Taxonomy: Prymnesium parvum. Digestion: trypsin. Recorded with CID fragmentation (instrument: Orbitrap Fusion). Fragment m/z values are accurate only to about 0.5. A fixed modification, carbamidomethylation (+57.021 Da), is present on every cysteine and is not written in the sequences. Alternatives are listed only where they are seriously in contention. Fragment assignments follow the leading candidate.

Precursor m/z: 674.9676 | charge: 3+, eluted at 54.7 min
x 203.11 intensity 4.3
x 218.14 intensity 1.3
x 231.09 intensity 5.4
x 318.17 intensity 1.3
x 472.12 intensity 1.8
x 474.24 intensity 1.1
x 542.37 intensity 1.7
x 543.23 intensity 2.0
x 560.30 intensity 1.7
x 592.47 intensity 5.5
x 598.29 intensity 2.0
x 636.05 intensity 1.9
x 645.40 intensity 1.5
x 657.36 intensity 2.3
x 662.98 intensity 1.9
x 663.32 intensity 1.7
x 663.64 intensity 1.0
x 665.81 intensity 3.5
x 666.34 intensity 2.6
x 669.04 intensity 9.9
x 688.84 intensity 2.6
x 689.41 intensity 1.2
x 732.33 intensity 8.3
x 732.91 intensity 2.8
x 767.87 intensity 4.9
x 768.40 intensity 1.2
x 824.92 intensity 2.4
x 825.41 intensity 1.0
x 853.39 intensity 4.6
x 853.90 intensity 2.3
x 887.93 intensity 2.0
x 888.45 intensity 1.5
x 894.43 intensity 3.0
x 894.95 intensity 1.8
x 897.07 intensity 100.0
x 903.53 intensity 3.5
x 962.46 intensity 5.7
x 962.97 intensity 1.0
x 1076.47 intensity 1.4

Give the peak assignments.
1076.47: y(9)
688.84: y(12)^2+
732.33: y(13)^2+
767.87: y(14)^2+
824.92: y(15)^2+
853.39: y(16)^2+
897.07: y(17)^2+
231.09: b(2)
903.53: b(17)^2+
887.93: y(17)-H2O^2+
543.23: b(6)-NH3
894.43: b(17)-H2O^2+
203.11: a(2)
669.04: precursor-H2O^3+

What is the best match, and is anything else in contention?
VMSGNASSGRPMAWEEDAK - high, 99%

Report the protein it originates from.
Glutathione transferase (AB1Y20_019016, A0AB34JQ96), residues 35 to 53.

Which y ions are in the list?
y9, y12, y13, y14, y15, y16 and y17.